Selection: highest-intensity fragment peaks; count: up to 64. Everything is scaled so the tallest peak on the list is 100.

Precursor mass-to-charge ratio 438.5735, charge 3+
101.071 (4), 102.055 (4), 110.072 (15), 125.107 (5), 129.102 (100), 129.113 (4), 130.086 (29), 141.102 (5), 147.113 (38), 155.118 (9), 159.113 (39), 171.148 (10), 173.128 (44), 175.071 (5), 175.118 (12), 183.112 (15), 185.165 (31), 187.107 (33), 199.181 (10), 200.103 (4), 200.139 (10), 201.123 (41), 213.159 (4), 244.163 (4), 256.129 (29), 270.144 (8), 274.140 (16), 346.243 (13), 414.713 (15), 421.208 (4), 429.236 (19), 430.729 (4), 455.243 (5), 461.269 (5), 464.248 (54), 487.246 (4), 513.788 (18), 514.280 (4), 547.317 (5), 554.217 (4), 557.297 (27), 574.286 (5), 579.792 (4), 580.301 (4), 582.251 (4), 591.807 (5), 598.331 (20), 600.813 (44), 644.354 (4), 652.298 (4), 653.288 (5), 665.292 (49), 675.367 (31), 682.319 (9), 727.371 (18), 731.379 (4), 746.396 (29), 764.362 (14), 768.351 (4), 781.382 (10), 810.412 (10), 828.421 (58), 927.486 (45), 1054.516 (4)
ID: LSSVVTEHDAKK
Estimated probability: 99%
Modified residues: none
Calculated monoisotopic mass: 1312.6987 Da
Explained intensity: 72%
Backbone bonds with an ion: 10 of 11
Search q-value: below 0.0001
Peak labels: 102.06 is Imm-E, 110.07 is Imm-H, 129.10 is y1-H2O+, 130.09 is y1-NH3+, 147.11 is y1+, 159.11 is internal SV-CO, 173.13 is a2+, 175.07 is internal SS, 183.11 is b2-H2O+, 187.11 is internal SV, 200.14 is internal AK, 201.12 is b2+, 256.13 is internal SSV-H2O, 270.14 is b3-H2O+, 274.14 is internal SSV, 346.24 is y3+, 414.71 is y7++, 429.24 is internal VVTE, 455.24 is y8-H2O++, 461.27 is y4+, 464.25 is y8++, 513.79 is y9++, 557.30 is y10++, 591.81 is y11-H2O++, 598.33 is y5+, 600.81 is y11++, 727.37 is y6+, 810.41 is y7-H2O+, 828.42 is y7+, 927.49 is y8+

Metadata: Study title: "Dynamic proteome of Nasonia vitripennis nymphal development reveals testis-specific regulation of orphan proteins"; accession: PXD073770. The sample is from Nasonia vitripennis. Enzyme: trypsin. The mass spectrometer used for acquisition was Q Exactive HF.